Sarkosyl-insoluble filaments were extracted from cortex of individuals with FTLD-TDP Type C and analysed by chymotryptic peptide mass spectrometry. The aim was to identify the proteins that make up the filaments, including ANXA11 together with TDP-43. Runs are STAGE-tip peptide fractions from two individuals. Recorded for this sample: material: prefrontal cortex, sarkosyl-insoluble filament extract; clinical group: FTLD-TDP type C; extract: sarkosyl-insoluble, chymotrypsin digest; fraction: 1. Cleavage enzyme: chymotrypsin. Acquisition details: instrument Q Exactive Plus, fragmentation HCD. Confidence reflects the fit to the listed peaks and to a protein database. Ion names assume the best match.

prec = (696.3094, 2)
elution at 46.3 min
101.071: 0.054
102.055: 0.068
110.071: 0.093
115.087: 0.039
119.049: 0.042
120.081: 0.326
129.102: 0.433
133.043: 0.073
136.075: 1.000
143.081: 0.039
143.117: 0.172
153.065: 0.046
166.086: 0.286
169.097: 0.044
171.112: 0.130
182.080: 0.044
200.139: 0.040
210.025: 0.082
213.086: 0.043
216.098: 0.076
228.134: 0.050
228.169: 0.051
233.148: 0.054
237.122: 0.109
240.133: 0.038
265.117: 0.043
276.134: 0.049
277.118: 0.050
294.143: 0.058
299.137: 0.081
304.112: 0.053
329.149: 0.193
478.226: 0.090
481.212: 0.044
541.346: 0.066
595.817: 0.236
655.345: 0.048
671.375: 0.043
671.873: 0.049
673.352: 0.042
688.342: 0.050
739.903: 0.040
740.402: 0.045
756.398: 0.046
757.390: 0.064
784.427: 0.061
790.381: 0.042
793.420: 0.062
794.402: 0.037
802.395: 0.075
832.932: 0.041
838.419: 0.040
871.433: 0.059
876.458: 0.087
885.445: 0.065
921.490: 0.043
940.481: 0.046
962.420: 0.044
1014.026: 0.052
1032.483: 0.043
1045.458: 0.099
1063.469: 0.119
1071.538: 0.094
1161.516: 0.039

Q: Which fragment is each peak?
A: 101.071 immonium Q, 102.055 immonium E, 120.081 immonium F, 133.043 immonium C(cam), 136.075 immonium Y, 166.086 y1, 228.169 b2, 329.149 y2, 655.345 b6-H2O, 673.352 b6, 802.395 b7, 962.420 b8, 1045.458 b9-H2O, 1063.469 b9

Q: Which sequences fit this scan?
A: {"VKSQETEC(cam)TYF": 0.99}

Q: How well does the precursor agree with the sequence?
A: Theoretical m/z 696.3110; mass error -2.3 ppm.